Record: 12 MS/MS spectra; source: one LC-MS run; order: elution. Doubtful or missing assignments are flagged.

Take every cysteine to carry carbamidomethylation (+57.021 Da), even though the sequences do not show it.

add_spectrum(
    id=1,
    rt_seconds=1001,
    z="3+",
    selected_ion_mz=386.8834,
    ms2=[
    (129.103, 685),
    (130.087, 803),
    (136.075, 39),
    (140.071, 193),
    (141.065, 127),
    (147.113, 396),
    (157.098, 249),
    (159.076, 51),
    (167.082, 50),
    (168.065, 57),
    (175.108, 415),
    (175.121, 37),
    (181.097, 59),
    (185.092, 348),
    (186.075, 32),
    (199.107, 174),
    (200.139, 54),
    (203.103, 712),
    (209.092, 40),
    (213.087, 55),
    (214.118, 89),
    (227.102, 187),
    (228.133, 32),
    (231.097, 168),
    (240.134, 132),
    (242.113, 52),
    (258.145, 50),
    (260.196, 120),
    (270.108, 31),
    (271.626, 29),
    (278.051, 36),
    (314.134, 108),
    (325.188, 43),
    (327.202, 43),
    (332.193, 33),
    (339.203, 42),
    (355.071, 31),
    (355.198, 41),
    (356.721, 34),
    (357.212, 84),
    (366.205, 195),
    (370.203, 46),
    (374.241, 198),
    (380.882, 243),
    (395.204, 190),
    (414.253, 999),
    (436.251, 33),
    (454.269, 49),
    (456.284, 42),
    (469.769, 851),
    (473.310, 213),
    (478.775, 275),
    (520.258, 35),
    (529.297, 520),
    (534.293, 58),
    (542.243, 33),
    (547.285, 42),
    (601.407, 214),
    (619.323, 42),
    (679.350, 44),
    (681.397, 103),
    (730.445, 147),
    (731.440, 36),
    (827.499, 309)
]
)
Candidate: TTEPEKVNLK
P(correct): 99%
Modifications: none | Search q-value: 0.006 | Protein match: Uncharacterized protein (DDB_G0274407, Q86KA1) | Stretches of unproven order: none
Ions assigned: 414.253 = y(7) 2+, 469.769 = y(8)-H2O 2+, 130.087 = y(1)-NH3, 203.103 = b(2), 129.103 = y(1)-H2O, 529.297 = y(9) 2+, 175.108 = a(2), 147.113 = y(1), 185.092 = b(2)-H2O, 827.499 = y(7), 478.775 = y(8) 2+, 380.882 = parent-H2O 3+, 601.407 = y(5), 473.310 = y(4), 374.241 = y(3), 227.102 = int. EP, 199.107 = int. EP-CO, 231.097 = int. TE, 730.445 = y(6), 240.134 = int. EK-H2O, 260.196 = y(2), 314.134 = b(3)-H2O, 681.397 = int. PEKVNL, 214.118 = int. VN, 357.212 = y(3)-NH3, 213.087 = int. TE-H2O, 200.139 = int. NL-CO, 258.145 = int. EK, 454.269 = int. PEKV, 327.202 = int. VNL, 456.284 = y(4)-NH3, 355.198 = int. PEK, 209.092 = int. EP-H2O, 356.721 = y(6)-H2O 2+, 228.133 = int. NL

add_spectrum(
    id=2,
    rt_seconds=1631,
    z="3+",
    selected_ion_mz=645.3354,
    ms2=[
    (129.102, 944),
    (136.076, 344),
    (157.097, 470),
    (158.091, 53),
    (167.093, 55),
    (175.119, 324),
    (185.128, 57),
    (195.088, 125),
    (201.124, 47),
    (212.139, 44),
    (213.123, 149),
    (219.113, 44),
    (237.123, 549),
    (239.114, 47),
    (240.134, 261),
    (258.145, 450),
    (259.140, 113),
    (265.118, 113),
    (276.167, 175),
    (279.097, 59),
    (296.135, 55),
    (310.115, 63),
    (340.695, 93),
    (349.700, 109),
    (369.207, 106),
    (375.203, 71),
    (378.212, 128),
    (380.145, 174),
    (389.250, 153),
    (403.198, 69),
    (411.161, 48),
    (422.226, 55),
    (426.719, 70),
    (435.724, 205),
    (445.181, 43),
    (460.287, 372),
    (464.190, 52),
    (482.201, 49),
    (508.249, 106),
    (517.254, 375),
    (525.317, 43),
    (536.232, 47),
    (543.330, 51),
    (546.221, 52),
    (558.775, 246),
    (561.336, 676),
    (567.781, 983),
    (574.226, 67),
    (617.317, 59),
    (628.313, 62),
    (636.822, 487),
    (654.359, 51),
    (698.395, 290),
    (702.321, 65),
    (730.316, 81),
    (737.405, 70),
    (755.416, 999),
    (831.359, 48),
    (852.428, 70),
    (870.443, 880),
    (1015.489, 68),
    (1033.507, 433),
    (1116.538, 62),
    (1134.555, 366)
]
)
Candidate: unassigned

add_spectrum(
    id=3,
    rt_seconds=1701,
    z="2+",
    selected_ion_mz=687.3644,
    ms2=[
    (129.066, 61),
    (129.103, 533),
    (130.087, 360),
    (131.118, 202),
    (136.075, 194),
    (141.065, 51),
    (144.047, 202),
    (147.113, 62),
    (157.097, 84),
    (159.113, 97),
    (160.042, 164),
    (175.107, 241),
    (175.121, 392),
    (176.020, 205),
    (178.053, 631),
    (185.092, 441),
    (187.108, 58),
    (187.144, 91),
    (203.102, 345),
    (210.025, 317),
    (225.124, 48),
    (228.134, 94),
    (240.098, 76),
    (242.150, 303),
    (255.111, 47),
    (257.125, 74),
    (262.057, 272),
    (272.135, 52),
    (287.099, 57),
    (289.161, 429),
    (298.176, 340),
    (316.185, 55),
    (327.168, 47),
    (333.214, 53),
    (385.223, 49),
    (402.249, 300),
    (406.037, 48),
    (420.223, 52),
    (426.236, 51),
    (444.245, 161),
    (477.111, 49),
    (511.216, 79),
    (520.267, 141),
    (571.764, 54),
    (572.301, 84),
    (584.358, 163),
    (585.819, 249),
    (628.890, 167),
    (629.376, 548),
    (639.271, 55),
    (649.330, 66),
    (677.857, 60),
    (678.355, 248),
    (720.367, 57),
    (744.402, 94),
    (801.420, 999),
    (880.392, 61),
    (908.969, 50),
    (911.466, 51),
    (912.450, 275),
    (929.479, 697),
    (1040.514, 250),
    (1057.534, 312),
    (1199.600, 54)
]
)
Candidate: TTLQQGDNLLNR at M+1
P(correct): 99%
Modifications: none | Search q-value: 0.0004 | Protein match: 26S proteasome non-ATPase regulatory subunit 6 (psmD6, Q55C75) | Stretches of unproven order: N8-L9
Ions assigned: 801.420 = y(7), 929.479 = y(8), 629.376 = y(5), 185.092 = b(2)-H2O, 289.161 = y(2), 175.121 = y(1), 203.102 = b(2), 298.176 = b(3)-H2O, 1057.534 = y(9), 242.150 = int. LQ, 402.249 = y(3), 912.450 = y(8)-NH3, 1040.514 = y(9)-NH3, 585.819 = y(10) 2+, 678.355 = parent-NH3 2+, 175.107 = a(2), 444.245 = b(4), 520.267 = y(9)-H2O 2+, 744.402 = y(6), 228.134 = int. NL, 572.301 = b(5), 257.125 = int. QQ, 677.857 = parent-H2O 2+, 287.099 = int. GDN, 316.185 = b(3), 272.135 = y(2)-NH3, 911.466 = y(8)-H2O, 426.236 = b(4)-H2O, 385.223 = y(3)-NH3

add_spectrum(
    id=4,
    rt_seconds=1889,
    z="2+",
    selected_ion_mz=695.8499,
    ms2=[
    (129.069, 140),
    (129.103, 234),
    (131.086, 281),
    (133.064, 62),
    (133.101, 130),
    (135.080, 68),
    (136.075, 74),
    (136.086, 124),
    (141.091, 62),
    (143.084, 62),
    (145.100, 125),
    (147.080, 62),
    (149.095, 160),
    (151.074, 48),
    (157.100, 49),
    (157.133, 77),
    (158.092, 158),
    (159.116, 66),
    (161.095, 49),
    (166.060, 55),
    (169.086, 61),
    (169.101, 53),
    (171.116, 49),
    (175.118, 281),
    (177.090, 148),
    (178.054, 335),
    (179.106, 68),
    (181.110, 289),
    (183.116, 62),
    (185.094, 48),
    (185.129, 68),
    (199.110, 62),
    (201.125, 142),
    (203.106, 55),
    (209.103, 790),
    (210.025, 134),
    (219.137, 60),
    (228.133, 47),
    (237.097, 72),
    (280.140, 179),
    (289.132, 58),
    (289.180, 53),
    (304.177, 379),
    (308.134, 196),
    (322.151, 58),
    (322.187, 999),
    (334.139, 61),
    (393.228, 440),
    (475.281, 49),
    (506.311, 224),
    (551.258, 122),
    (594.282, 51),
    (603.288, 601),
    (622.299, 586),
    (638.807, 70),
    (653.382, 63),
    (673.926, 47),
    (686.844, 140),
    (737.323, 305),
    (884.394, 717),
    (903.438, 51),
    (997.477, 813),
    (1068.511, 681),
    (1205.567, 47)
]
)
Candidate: IAHALFDAASSMR at M+1
P(correct): 99%
Modifications: none | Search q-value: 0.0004 | Protein match: ATP synthase peripheral stalk subunit OSCP, mitochondrial (atp5po, Q54RA8) | Stretches of unproven order: A9-M12
Ions assigned: 322.187 = b(3), 997.477 = y(9), 209.103 = int. AH, 884.394 = y(8), 1068.511 = y(10), 603.288 = y(11) 2+, 622.299 = y(6), 393.228 = b(4), 304.177 = b(3)-H2O, 737.323 = y(7), 181.110 = int. AH-CO, 175.118 = y(1), 506.311 = b(5), 280.140 = int. AHA, 158.092 = y(1)-NH3, 686.844 = parent-NH3 2+, 551.258 = y(5), 157.133 = a(2), 638.807 = y(12) 2+, 185.129 = b(2), 653.382 = b(6), 334.139 = int. FDA, 289.132 = y(2)-NH3, 594.282 = y(11)-H2O 2+, 1205.567 = y(11)

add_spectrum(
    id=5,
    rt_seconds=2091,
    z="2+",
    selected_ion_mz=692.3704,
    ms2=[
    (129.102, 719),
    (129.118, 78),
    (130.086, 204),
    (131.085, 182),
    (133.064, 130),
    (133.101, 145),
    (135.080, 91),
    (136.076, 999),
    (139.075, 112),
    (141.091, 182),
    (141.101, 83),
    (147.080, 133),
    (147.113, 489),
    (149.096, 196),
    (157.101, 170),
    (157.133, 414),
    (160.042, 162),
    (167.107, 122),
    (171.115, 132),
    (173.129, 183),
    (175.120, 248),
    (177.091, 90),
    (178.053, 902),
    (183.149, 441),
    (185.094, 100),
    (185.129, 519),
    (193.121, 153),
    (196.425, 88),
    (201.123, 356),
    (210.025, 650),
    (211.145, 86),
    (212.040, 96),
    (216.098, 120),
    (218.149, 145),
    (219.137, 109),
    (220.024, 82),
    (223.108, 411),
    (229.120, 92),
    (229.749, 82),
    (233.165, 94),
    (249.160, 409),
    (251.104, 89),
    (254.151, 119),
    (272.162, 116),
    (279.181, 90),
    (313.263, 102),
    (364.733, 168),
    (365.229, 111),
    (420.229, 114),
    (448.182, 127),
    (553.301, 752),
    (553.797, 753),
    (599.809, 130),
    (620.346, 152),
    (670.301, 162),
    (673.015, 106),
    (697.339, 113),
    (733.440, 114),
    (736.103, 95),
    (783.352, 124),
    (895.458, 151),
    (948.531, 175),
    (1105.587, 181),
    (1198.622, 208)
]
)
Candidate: IASYSQLTVAMAK at M+1
P(correct): 99%
Modifications: none | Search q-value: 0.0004 | Protein match: Probable enoyl-CoA hydratase, mitochondrial (echs1, Q1ZXF1) | Stretches of unproven order: I1-A2, S5-Q6, T8-V9, A10-M11
Ions assigned: 136.076 = imm. Y, 129.102 = y(1)-H2O, 185.129 = b(2), 147.113 = y(1), 157.133 = a(2), 201.123 = y(2)-NH3, 1198.622 = y(11), 130.086 = y(1)-NH3, 948.531 = y(9), 620.346 = y(6), 218.149 = y(2), 599.809 = y(11) 2+, 254.151 = b(3)-H2O, 272.162 = b(3), 420.229 = y(4), 733.440 = y(7)

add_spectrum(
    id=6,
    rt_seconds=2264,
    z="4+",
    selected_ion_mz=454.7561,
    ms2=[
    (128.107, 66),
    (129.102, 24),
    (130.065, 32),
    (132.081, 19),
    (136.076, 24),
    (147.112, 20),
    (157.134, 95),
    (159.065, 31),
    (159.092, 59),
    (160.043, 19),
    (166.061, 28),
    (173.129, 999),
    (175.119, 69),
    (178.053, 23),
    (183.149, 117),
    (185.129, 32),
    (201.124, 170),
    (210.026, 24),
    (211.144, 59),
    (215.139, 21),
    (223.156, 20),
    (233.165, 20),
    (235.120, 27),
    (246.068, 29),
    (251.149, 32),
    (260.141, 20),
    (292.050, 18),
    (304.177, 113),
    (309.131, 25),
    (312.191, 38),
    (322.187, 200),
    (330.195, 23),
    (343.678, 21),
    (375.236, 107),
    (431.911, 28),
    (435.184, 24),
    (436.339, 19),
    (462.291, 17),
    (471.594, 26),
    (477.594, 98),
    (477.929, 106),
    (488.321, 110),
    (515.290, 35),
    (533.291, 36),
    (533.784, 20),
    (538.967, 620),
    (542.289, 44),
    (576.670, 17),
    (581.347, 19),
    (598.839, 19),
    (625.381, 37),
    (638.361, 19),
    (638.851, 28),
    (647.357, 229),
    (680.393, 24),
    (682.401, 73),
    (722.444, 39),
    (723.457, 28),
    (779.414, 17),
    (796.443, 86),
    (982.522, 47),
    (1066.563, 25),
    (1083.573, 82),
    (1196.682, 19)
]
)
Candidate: SIAIHPLTWNGHISLR at M+1
P(correct): 99%
Modifications: none | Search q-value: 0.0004 | Protein match: Discoidin-1 subunit A (dscA-1, P02886) | Stretches of unproven order: S1-I2, P6-L7, S14-L15
Ions assigned: 173.129 = a(2), 538.967 = y(14) 3+, 647.357 = y(11) 2+, 322.187 = int. AIH, 201.124 = b(2), 183.149 = int. PL-CO, 488.321 = y(4), 375.236 = y(3), 477.929 = y(12) 3+ iso1, 477.594 = y(12) 3+, 157.134 = int. IA-CO, 796.443 = y(7), 1083.573 = y(9), 682.401 = y(6), 175.119 = y(1), 159.092 = imm. W, 211.144 = int. PL, 982.522 = y(8), 542.289 = y(9) 2+, 312.191 = int. PLT, 625.381 = y(5), 515.290 = y(13) 3+, 251.149 = int. IH, 185.129 = int. IA, 638.851 = y(11)-NH3 2+, 431.911 = y(11) 3+, 235.120 = int. HP, 309.131 = int. NGH, 215.139 = int. LT, 223.156 = int. IH-CO, 779.414 = y(7)-NH3

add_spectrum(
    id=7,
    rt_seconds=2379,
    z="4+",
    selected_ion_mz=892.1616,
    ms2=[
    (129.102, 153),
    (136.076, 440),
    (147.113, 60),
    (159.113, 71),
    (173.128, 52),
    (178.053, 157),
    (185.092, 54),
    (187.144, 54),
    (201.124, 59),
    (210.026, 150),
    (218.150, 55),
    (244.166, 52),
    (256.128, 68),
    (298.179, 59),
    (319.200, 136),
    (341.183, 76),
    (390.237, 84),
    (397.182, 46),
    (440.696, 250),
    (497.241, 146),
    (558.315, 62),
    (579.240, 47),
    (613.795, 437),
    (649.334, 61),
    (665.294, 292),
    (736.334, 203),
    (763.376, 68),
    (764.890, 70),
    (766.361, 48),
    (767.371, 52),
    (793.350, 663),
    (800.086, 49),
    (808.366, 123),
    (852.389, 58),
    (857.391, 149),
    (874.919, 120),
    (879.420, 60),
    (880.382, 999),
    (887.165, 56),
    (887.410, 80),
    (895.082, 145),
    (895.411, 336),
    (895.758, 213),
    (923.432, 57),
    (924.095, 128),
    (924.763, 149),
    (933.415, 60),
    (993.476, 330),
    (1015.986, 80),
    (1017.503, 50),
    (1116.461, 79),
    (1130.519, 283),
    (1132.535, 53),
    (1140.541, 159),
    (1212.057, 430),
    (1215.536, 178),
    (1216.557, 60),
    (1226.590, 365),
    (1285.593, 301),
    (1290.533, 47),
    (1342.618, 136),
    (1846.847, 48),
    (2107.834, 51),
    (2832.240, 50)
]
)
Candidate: ITEFSDHNGDVMSVSVSPDKNYFISGACDATAK at M+3
P(correct): 90%
Modifications: only the fixed ones | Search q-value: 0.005 | Protein match: Guanine nucleotide-binding protein subunit beta (gpbA, P36408) | Stretches of unproven order: I1-D10, M12-V14, S15-S17, P18-N21, C28-D29
Ions assigned: 880.382 = y(9), 793.350 = y(8), 136.076 = imm. Y, 1212.057 = b(22) 2+, 895.411 = b(24) 3+ iso1, 993.476 = y(10), 1285.593 = b(23) 2+, 665.294 = y(6), 1130.519 = b(21) 2+, 440.696 = y(9) 2+, 736.334 = y(7), 1215.536 = b(11), 1140.541 = y(11), 129.102 = y(1)-H2O, 857.391 = b(23) 3+, 497.241 = y(10) 2+, 895.082 = b(24) 3+, 319.200 = y(3), 924.095 = b(25) 3+, 808.366 = b(22) 3+, 390.237 = y(4), 1015.986 = y(19) 2+, 887.410 = parent-NH3 4+ iso1, 1116.461 = b(10), 341.183 = int. PDK, 879.420 = y(16) 2+, 147.113 = y(1), 201.124 = y(2)-NH3, 887.165 = parent-NH3 4+, 218.150 = y(2), 185.092 = int. SP, 187.144 = a(2), 397.182 = y(8) 2+

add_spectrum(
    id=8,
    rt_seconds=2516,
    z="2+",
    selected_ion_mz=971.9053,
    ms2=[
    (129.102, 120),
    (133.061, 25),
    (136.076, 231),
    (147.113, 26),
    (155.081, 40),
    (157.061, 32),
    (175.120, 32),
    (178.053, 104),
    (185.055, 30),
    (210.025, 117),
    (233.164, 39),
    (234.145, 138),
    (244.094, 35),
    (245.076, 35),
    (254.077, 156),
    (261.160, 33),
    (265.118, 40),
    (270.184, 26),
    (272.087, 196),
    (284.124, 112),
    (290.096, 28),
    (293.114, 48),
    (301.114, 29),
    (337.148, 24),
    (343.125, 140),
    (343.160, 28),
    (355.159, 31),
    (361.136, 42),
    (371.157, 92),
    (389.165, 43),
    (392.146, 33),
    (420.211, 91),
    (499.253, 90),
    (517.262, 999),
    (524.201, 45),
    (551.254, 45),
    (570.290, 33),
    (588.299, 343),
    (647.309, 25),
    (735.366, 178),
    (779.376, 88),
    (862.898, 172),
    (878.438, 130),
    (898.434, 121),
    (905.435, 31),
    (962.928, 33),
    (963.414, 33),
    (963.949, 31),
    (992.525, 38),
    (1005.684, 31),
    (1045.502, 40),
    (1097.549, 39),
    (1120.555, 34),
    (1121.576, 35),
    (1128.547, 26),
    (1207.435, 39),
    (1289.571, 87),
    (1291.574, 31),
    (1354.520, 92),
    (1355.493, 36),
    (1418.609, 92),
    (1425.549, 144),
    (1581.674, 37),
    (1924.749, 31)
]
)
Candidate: DSSAYEDEFYFAPGESK at M+1
P(correct): 99%
Modifications: none | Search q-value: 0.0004 | Protein match: Proteasomal ubiquitin receptor ADRM1 homolog (adrm1-1, Q556N5) | Stretches of unproven order: D1-S3, D7-E8, G14-E15
Ions assigned: 517.262 = y(5), 588.299 = y(6), 136.076 = imm. Y, 272.087 = b(3)-H2O, 735.366 = y(7), 1425.549 = b(12), 343.125 = b(4)-H2O, 234.145 = y(2), 898.434 = y(8), 129.102 = y(1)-H2O, 284.124 = int. PGE, 1354.520 = b(11), 1418.609 = y(12), 371.157 = int. PGES, 420.211 = y(4), 499.253 = y(5)-H2O, 1289.571 = y(11), 293.114 = int. YE, 524.201 = b(5), 361.136 = b(4), 1045.502 = y(9), 155.081 = int. PG, 265.118 = int. YE-CO, 1207.435 = b(10), 1581.674 = y(13), 245.076 = int. ED, 570.290 = y(6)-H2O, 392.146 = int. DEF, 355.159 = int. APGE, 185.055 = b(2)-H2O, 290.096 = b(3), 147.113 = y(1)

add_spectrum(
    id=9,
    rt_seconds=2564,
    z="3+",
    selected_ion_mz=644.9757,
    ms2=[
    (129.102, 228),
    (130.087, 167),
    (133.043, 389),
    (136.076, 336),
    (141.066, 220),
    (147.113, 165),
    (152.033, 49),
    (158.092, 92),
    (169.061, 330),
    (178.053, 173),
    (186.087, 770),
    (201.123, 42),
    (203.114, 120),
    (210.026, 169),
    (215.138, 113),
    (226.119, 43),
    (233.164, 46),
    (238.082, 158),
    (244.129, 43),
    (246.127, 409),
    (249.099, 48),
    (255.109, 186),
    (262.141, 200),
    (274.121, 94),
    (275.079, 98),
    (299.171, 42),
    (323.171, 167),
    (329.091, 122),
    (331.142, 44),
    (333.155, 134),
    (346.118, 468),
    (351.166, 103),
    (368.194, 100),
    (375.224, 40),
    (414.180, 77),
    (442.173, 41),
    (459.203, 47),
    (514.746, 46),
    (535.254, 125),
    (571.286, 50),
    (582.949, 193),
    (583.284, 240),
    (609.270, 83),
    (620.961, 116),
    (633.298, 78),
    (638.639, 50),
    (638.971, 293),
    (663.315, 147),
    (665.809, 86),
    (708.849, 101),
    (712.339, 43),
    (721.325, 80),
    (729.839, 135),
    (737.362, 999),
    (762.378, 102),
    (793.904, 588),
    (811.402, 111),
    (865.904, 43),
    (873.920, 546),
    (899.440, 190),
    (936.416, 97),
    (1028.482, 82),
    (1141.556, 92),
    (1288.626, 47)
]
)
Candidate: ANCLGQFLEHVQCIDK at M+1
P(correct): 99%
Modifications: only the fixed ones | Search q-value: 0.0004 | Protein match: Probable cytochrome b-c1 complex subunit 6 (uqcrh, Q1ZXP3) | Stretches of unproven order: none
Ions assigned: 737.362 = y(12) 2+, 186.087 = b(2), 793.904 = y(13) 2+, 873.920 = y(14) 2+, 346.118 = b(3), 246.127 = int. CL-CO, 133.043 = imm. C(cam), 169.061 = b(2)-NH3, 638.971 = parent-NH3 3+, 583.284 = y(14) 3+ iso1, 129.102 = y(1)-H2O, 262.141 = y(2), 582.949 = y(14) 3+, 899.440 = y(7), 130.087 = y(1)-NH3, 147.113 = y(1), 663.315 = y(5), 333.155 = int. GQF, 535.254 = y(4), 329.091 = b(3)-NH3, 620.961 = y(15) 3+, 762.378 = y(6), 708.849 = y(11) 2+, 275.079 = int. NC, 274.121 = int. CL, 158.092 = a(2), 1141.556 = y(9), 1028.482 = y(8), 571.286 = y(9) 2+, 638.639 = parent-H2O 3+, 459.203 = b(4), 1288.626 = y(10), 514.746 = y(8) 2+, 331.142 = int. CLG, 244.129 = y(2)-H2O, 299.171 = int. LGQ, 442.173 = b(4)-NH3, 375.224 = y(3)

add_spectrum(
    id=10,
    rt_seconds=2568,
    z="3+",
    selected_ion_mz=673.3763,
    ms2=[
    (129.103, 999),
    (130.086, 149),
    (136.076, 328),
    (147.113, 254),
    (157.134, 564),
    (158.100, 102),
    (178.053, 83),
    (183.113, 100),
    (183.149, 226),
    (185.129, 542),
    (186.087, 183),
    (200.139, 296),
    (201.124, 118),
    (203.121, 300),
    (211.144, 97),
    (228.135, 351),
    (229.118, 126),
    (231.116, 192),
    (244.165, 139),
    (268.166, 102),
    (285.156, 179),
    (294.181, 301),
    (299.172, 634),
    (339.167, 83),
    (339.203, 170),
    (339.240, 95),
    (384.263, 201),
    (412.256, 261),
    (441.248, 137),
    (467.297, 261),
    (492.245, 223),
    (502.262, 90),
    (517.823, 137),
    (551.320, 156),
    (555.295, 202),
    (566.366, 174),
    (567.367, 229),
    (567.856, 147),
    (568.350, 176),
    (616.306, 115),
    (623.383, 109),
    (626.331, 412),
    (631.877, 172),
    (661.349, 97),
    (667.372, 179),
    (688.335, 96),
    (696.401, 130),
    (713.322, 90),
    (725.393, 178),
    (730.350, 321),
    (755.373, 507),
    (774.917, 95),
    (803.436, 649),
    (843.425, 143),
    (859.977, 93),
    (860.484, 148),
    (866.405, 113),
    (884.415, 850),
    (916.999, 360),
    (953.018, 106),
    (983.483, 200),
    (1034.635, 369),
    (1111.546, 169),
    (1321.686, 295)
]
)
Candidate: LANLGVKPIGAVEEANFFK at M+1
P(correct): 99%
Modifications: none | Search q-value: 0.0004 | Protein match: Nascent polypeptide-associated complex subunit beta (nacB, Q54TR8) | Stretches of unproven order: L1-A2, P8-I9, G10-A11
Ions assigned: 129.103 = y(1)-H2O, 884.415 = y(7), 803.436 = y(15) 2+, 299.172 = b(3), 157.134 = a(2), 185.129 = b(2), 755.373 = y(6), 626.331 = y(5), 1034.635 = b(11), 916.999 = y(17) 2+, 228.135 = int. NL, 294.181 = y(2), 200.139 = int. NL-CO, 1321.686 = y(12), 412.256 = b(4), 147.113 = y(1), 183.149 = int. PI-CO, 492.245 = y(8) 2+, 555.295 = y(4), 384.263 = a(4), 983.483 = y(8), 186.087 = int. AN, 285.156 = int. NLG, 667.372 = parent-NH3 3+, 725.393 = y(13) 2+, 568.350 = b(6), 631.877 = b(13) 2+, 339.203 = int. PIGA, 1111.546 = y(10), 551.320 = b(6)-NH3, 130.086 = y(1)-NH3, 860.484 = y(16) 2+ iso1, 517.823 = b(11) 2+, 441.248 = y(3), 696.401 = b(14) 2+, 229.118 = int. VE, 201.124 = int. VE-CO, 866.405 = y(7)-H2O, 268.166 = int. PIG, 211.144 = int. PI, 661.349 = y(12) 2+, 774.917 = y(14) 2+, 339.240 = int. KPI, 859.977 = y(16) 2+

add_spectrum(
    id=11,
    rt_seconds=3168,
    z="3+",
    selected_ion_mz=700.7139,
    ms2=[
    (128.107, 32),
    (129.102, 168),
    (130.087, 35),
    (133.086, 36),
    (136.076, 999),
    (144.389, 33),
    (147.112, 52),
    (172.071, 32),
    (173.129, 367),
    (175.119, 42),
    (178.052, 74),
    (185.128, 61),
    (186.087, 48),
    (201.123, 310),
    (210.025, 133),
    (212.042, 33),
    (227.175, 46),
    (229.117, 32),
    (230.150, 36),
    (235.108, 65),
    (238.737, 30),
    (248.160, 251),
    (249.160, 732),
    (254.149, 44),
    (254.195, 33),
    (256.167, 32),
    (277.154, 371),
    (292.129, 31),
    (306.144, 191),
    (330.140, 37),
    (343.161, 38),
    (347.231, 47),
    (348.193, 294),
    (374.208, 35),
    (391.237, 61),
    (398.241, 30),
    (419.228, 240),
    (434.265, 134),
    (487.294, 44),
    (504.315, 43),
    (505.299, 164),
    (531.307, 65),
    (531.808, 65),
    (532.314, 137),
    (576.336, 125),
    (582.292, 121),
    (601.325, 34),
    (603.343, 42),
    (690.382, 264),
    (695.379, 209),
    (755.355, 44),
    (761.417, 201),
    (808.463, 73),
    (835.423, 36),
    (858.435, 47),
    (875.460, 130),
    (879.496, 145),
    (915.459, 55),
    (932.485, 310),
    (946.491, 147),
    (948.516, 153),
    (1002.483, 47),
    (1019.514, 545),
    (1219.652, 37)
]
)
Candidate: YLAAYLLASLSGNANAASVTK at M+2
P(correct): 99%
Modifications: none | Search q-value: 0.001 | Protein match: Large ribosomal subunit protein P2 (rplp2, P22683) | Stretches of unproven order: Y1-L2, S9-L10
Ions assigned: 136.076 = imm. Y, 249.160 = a(2), 1019.514 = y(11), 277.154 = b(2), 173.129 = int. SL-CO, 932.485 = y(10), 201.123 = int. SL, 348.193 = b(3), 690.382 = y(7), 248.160 = y(2), 419.228 = b(4), 695.379 = b(6), 761.417 = y(8), 306.144 = int. AAY, 129.102 = y(1)-H2O, 505.299 = y(5), 948.516 = b(9)-H2O, 879.496 = b(8), 434.265 = y(4), 875.460 = y(9), 576.336 = y(6), 582.292 = b(5), 808.463 = b(7), 235.108 = int. AY, 391.237 = a(4), 185.128 = int. LA, 915.459 = y(10)-NH3, 147.112 = y(1), 186.087 = int. NA, 858.435 = y(9)-NH3, 347.231 = y(3), 1002.483 = y(11)-NH3, 227.175 = int. LL, 487.294 = y(5)-H2O, 330.140 = int. SGNA, 230.150 = y(2)-H2O, 130.087 = y(1)-NH3, 172.071 = int. GN, 256.167 = int. LAA

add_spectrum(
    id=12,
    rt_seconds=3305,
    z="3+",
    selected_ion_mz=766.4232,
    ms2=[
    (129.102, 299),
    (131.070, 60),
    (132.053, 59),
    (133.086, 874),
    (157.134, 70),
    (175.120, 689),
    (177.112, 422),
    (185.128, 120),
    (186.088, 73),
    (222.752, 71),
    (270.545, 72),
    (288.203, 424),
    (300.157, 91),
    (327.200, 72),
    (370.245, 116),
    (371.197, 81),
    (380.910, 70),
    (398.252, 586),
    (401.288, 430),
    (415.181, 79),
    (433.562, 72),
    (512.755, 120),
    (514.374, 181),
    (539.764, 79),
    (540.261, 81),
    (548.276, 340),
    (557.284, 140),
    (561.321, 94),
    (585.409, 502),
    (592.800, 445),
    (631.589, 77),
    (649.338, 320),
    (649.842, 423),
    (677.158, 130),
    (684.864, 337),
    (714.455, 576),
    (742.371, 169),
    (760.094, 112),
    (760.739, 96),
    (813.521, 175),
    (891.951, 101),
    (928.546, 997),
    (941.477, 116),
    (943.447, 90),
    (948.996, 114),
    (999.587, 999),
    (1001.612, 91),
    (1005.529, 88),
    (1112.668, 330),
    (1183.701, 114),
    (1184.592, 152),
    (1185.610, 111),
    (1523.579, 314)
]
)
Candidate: KQIEQNAETAALADVEALLLR at M+1
P(correct): 99%
Modifications: none | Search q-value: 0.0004 | Protein match: Calcium-binding protein G (cbpG, Q54QT8) | Stretches of unproven order: K1-I3, E4-N6, A7-E8, T9-A10
Ions assigned: 999.587 = y(9), 928.546 = y(8), 175.120 = y(1), 398.252 = y(7)-H2O 2+, 714.455 = y(6), 585.409 = y(5), 592.800 = b(11) 2+, 401.288 = y(3), 288.203 = y(2), 649.842 = b(12) 2+ iso1, 177.112 = b(3)-NH3 2+, 548.276 = b(10)-H2O 2+, 684.864 = b(13) 2+, 1112.668 = y(10), 649.338 = b(12) 2+, 514.374 = y(4), 813.521 = y(7), 742.371 = b(14) 2+, 1184.592 = b(11), 557.284 = b(10) 2+, 185.128 = int. AL, 512.755 = b(9)-H2O 2+, 941.477 = b(8), 370.245 = b(3), 1183.701 = y(11), 760.094 = parent-H2O 3+, 891.951 = b(17) 2+, 300.157 = int. LAD, 371.197 = b(6) 2+, 415.181 = int. ADVE, 186.088 = int. NA, 157.134 = int. AL-CO

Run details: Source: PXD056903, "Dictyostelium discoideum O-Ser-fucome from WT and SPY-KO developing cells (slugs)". Derived from Dictyostelium discoideum. Sample conditions: strain: AX3; genotype: wild type; treatment: immunoprecipitation with anti-O-Ser-fucose antibody; extract: anti-FOS immunoprecipitate. The proteins underwent trypsin digestion. Instrument: Q Exactive Plus (fragmentation by HCD).